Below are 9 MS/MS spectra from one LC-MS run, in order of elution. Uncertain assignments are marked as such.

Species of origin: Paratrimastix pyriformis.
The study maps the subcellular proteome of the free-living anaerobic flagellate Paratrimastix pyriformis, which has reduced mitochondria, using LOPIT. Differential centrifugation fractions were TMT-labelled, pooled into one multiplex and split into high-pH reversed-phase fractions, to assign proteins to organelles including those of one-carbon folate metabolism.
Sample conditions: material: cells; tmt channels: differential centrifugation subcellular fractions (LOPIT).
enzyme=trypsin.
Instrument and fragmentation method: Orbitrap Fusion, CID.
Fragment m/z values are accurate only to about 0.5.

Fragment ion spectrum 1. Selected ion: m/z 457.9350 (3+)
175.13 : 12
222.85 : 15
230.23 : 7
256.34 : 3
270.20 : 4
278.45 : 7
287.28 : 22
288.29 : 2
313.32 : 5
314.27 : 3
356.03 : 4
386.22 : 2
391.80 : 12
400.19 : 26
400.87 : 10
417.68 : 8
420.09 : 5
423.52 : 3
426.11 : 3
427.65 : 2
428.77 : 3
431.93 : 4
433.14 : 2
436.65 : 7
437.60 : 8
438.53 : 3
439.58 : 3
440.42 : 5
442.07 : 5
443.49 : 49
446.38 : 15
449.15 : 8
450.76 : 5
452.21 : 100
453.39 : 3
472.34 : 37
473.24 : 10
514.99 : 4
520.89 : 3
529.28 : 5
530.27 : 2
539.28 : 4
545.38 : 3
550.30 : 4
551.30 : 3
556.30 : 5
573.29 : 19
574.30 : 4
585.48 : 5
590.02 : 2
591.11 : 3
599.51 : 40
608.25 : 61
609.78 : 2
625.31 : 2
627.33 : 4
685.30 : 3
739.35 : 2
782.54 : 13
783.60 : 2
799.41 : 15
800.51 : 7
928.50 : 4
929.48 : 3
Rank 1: NK[TMT6plex]TPEEIRR - fairly high, 95%
Mass error: -0.1 ppm
Backbone bonds with an ion: 3 of 8
Precursor neutral mass: 1370.783 Da
Peak annotations: {"y1": 175.13, "y3²⁺": 222.85, "y7²⁺": 450.76, "b2": 472.34, "b6": 928.50, "b8²⁺": 599.51, "a3": 545.38, "y4²⁺ or b3²⁺": 287.28, "y6²⁺ or b5²⁺": 400.19, "y4 or b3": 573.29, "y6 or b5": 799.41, "prec-H2O³⁺": 452.21, "b2 isotope": 473.24}

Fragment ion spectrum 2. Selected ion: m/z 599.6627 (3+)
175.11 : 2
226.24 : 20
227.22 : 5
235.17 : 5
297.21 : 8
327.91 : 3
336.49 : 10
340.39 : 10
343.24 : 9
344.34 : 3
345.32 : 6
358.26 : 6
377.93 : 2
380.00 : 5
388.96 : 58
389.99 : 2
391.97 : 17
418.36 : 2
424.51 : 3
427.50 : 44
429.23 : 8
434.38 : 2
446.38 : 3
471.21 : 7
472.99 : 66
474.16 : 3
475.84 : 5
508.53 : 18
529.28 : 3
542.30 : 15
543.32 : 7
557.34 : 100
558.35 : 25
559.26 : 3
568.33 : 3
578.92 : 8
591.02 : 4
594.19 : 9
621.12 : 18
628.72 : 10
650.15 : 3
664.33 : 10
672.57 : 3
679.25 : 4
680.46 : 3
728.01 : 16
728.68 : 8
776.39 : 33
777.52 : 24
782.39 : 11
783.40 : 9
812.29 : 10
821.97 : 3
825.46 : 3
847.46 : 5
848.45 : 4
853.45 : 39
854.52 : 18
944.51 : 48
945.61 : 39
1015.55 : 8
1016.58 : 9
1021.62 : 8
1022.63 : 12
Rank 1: [TMT6plex]-QAQPQAPAPHAQPAR - high, 99%
Mass error: +1.0 ppm
Backbone bonds with an ion: 12 of 14
Precursor neutral mass: 1795.966 Da
Peak annotations: {"y1": 175.11, "y3": 343.24, "y4": 471.21, "y5": 542.30, "y6": 679.25, "y6²⁺": 340.39, "y7²⁺": 388.96, "y8": 847.46, "y9": 944.51, "y9²⁺": 472.99, "y10": 1015.55, "y10²⁺": 508.53, "y12²⁺": 621.12, "b1": 358.26, "b2": 429.23, "b3": 557.34, "b5": 782.39, "b6": 853.45, "b6²⁺": 427.50, "b7²⁺": 475.84, "b8": 1021.62, "b10²⁺": 628.72, "b11²⁺": 664.33, "b12²⁺": 728.01, "b14²⁺": 812.29, "a3": 529.28, "a6": 825.46, "y7 or b13²⁺": 776.39, "b3 isotope": 558.35, "y8 isotope": 848.45, "b6 isotope": 854.52}

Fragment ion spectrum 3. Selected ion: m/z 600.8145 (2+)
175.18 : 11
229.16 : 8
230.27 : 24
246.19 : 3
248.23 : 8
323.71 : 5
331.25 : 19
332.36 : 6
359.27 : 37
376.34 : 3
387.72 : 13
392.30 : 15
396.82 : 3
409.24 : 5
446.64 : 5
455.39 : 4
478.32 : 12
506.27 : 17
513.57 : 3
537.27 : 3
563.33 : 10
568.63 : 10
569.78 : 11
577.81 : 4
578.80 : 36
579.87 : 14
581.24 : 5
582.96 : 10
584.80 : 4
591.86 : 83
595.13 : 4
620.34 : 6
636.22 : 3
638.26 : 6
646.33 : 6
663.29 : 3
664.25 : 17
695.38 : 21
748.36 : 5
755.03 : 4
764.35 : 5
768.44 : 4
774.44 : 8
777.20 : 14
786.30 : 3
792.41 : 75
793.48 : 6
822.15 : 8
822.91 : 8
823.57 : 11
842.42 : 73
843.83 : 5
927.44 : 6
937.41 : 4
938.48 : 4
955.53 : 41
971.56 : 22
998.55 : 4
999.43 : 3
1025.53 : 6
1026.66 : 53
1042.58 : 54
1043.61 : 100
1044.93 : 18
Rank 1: [TMT6plex]-EFGTQYAR - high, 99%
Mass error: +0.6 ppm
Backbone bonds with an ion: 7 of 7
Precursor neutral mass: 1199.614 Da
Peak annotations: {"y1": 175.18, "y2": 246.19, "y3": 409.24, "y4": 537.27, "y5": 638.26, "y6": 695.38, "y7": 842.42, "b1": 359.27, "b2": 506.27, "b3": 563.33, "b4": 664.25, "b5": 792.41, "b6": 955.53, "b7": 1026.66, "y2-NH3": 229.16, "y3-NH3": 392.30, "y5-H2O": 620.34, "b4-H2O": 646.33, "b5-H2O": 774.44, "b6-H2O": 937.41, "a1": 331.25, "a2": 478.32, "a7": 998.55, "prec-H2O²⁺": 591.86, "b5 isotope": 793.48}

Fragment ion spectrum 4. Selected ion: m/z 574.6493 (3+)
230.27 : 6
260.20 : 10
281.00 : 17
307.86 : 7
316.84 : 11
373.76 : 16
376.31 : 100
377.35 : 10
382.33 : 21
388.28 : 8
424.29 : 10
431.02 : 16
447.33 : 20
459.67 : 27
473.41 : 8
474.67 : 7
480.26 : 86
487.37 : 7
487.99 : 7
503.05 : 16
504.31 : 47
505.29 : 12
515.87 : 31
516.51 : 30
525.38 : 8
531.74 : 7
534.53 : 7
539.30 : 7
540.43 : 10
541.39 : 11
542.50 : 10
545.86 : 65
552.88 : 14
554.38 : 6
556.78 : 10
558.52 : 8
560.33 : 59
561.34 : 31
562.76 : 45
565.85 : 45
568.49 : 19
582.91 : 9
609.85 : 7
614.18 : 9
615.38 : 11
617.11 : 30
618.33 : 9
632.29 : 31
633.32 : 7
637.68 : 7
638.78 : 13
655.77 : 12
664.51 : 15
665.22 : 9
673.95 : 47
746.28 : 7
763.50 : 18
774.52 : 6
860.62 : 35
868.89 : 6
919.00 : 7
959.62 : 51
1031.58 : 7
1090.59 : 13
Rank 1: [TMT6plex]-AMGIEQ[Deamidated]VMQQK[TMT6plex] - medium, 80%
Precursor neutral mass: 1720.926 Da
Peak annotations: {"y1": 376.31, "y2": 504.31, "y3": 632.29, "y3²⁺": 316.84, "y4": 763.50, "y4²⁺": 382.33, "y8²⁺": 617.11, "b6": 860.62, "b6²⁺": 431.02, "b7": 959.62, "b7²⁺": 480.26, "b8": 1090.59, "b8²⁺": 545.86, "b9²⁺": 609.85, "b10²⁺": 673.95, "y3-NH3": 615.38, "y1 isotope": 377.35, "y2 isotope": 505.29, "y3 isotope": 633.32}

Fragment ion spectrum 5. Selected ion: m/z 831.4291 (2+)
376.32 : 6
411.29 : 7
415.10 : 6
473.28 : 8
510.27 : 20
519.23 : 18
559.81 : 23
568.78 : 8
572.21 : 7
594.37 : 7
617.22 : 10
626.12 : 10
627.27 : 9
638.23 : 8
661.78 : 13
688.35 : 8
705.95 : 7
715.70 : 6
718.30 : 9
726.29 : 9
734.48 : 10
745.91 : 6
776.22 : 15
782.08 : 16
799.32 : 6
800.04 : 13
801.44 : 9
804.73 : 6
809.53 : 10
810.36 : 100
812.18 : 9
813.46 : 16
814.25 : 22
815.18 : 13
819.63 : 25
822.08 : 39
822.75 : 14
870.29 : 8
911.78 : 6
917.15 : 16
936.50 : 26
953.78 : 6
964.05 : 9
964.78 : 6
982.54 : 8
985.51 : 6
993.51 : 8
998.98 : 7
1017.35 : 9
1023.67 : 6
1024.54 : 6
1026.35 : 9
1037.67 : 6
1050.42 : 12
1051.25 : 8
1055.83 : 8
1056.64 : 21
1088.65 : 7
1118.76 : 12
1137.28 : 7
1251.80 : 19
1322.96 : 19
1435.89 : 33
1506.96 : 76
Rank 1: [TMT6plex]-FQTAC[Carbamidomethyl]VTVDALAH - high, 99%
Mass error: -0.6 ppm
Backbone bonds with an ion: 7 of 12
Precursor neutral mass: 1660.844 Da
Peak annotations: {"y4": 411.29, "y9": 985.51, "y10": 1056.64, "b6": 936.50, "b7": 1037.67, "b9": 1251.80, "b11": 1435.89, "b12": 1506.96, "b5-H2O": 819.63, "b8-H2O": 1118.76, "a5": 809.53, "prec-H2O²⁺": 822.08}

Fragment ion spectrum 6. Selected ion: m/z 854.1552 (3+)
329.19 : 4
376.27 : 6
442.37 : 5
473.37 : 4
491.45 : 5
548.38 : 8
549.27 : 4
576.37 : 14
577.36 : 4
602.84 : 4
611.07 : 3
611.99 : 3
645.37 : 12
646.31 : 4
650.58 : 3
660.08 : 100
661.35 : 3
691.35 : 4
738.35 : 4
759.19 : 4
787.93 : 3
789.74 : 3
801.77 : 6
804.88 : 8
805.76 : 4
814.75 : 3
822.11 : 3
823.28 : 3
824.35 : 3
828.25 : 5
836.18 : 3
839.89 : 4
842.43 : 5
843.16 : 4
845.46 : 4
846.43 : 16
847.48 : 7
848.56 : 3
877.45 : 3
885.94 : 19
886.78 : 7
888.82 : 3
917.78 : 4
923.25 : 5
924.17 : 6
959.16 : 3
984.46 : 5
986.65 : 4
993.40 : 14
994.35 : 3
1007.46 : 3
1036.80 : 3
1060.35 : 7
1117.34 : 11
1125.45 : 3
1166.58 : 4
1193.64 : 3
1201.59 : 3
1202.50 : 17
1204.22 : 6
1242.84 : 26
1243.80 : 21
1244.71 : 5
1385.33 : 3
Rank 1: [TMT6plex]-VITTSDK[TMT6plex]N[Deamidated]GFFSIDSLK[TMT6plex] - fairly high, 95%
Mass error: +1.3 ppm
Backbone bonds with an ion: 9 of 16
Precursor neutral mass: 2559.444 Da
Peak annotations: {"y1": 376.27, "y3": 576.37, "y4": 691.35, "y9": 1242.84, "y13²⁺": 959.16, "y15²⁺": 1060.35, "b1": 329.19, "b2": 442.37, "b6": 846.43, "b8²⁺": 660.08, "b14²⁺": 993.40, "b15²⁺": 1036.80, "y3 isotope": 577.36, "b6 isotope": 847.48, "y9 isotope": 1243.80}

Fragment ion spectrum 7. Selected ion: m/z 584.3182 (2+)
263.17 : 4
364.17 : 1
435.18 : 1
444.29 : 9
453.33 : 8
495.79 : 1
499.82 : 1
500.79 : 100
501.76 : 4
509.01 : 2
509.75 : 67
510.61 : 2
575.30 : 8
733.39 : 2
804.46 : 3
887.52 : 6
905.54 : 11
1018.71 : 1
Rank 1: [TMT6plex]-VEGAFATIM - fairly high, 90%
Mass error: +0.9 ppm
Backbone bonds with an ion: 3 of 8
Precursor neutral mass: 1166.622 Da
Peak annotations: {"y2": 263.17, "y3": 364.17, "b5": 733.39, "b6": 804.46, "b7": 905.54, "b7-H2O": 887.52, "prec-H2O²⁺": 575.30}

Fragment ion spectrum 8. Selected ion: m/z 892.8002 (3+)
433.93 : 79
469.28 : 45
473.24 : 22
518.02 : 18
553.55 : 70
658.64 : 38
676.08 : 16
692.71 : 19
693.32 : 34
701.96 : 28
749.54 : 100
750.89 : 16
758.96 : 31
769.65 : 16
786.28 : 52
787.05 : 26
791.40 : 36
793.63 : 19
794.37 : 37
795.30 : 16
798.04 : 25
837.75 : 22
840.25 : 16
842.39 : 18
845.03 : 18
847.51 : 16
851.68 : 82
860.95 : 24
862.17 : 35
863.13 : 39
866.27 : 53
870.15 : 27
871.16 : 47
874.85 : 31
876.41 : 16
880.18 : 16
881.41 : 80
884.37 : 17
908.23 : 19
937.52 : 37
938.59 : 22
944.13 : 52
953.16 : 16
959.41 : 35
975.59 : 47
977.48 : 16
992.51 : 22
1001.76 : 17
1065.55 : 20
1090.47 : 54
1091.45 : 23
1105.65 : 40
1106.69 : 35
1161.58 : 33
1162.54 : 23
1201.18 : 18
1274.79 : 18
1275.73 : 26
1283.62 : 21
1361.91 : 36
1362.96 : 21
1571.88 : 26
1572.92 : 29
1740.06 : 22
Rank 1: [TMT6plex]-LALSHDAPAPLSLADLADEQ[Deamidated]GWR - fairly high, 95%
Mass error: +1.1 ppm
Backbone bonds with an ion: 12 of 22
Precursor neutral mass: 2675.379 Da
Peak annotations: {"y6": 791.40, "y8": 975.59, "y9": 1090.47, "y10": 1161.58, "y14": 1571.88, "y14²⁺": 786.28, "b6²⁺": 433.93, "b7": 937.52, "b7²⁺": 469.28, "b8²⁺": 518.02, "b9": 1105.65, "b9²⁺": 553.55, "b11²⁺": 658.64, "b12²⁺": 701.96, "b14²⁺": 794.37, "b15²⁺": 851.68, "b16²⁺": 908.23, "b19²⁺": 1065.55, "b7 isotope": 938.59, "y9 isotope": 1091.45, "y10 isotope": 1162.54, "y14 isotope": 1572.92}

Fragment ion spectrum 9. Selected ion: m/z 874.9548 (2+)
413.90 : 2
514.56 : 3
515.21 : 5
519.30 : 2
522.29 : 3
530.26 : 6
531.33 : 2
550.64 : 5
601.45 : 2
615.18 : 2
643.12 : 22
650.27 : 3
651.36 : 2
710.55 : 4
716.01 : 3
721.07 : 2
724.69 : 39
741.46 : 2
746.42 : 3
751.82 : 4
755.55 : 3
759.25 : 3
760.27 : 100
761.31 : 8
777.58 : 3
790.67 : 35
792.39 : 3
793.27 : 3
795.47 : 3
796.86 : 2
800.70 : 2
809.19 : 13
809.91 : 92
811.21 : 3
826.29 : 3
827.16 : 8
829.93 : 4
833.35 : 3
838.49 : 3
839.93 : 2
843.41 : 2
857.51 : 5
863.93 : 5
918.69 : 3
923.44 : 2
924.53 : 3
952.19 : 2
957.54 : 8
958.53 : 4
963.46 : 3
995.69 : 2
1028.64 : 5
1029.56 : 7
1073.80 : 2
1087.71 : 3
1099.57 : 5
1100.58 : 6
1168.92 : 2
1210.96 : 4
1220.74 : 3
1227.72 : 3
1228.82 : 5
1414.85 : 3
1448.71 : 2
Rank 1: [TMT6plex]-WNPQAMAAQGYAVL - fairly high, 90%
Mass error: +1.8 ppm
Backbone bonds with an ion: 7 of 13
Precursor neutral mass: 1747.895 Da
Peak annotations: {"y5": 522.29, "y6": 650.27, "y8": 792.39, "y9": 923.44, "b2": 530.26, "b4": 755.55, "b6": 957.54, "b7": 1028.64, "b8": 1099.57, "b9": 1227.72, "b5-NH3": 809.19, "b2 isotope": 531.33, "b6 isotope": 958.53}